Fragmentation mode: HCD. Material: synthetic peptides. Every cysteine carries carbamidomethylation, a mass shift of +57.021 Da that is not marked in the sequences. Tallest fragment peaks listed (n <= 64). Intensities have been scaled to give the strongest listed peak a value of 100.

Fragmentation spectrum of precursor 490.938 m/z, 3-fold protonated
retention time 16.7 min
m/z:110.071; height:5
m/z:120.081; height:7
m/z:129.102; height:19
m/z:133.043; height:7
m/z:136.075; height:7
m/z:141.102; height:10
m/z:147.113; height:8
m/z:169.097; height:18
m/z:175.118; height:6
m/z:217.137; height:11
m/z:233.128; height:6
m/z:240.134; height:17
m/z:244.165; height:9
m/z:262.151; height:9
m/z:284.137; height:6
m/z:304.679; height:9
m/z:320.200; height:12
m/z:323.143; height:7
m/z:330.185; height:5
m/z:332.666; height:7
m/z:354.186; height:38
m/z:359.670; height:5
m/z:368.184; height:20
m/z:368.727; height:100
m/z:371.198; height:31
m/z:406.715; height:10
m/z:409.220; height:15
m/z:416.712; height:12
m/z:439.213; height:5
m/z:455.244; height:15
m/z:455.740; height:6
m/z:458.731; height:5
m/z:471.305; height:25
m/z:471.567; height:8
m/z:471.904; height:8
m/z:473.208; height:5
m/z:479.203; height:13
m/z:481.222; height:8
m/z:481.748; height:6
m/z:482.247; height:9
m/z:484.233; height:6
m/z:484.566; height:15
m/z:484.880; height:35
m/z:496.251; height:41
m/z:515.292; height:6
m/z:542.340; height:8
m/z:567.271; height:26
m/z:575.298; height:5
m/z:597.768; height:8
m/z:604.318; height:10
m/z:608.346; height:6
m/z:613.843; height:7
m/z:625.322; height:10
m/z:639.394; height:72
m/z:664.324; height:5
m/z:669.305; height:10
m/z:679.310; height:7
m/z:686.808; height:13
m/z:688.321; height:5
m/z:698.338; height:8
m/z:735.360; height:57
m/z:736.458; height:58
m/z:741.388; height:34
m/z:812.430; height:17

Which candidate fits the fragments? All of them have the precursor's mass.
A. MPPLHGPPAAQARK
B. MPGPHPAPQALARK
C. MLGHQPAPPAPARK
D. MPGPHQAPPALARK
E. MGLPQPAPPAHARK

The answer is C.

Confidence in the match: confident
Fragment matches:
110.071,H immonium
129.102,y1-18
141.102,int PA-28
147.113,y1
169.097,int PA
217.137,a2
240.134,int APA
284.137,b5^2
320.200,y6^2
323.143,int GHQ
332.666,b6^2
359.670,b7-17^2
368.184,b7^2
368.727,y7^2
416.712,b8^2
439.213,b4
471.305,y4
542.340,y5
567.271,b5
613.843,y12^2
639.394,y6
664.324,b6
735.360,b7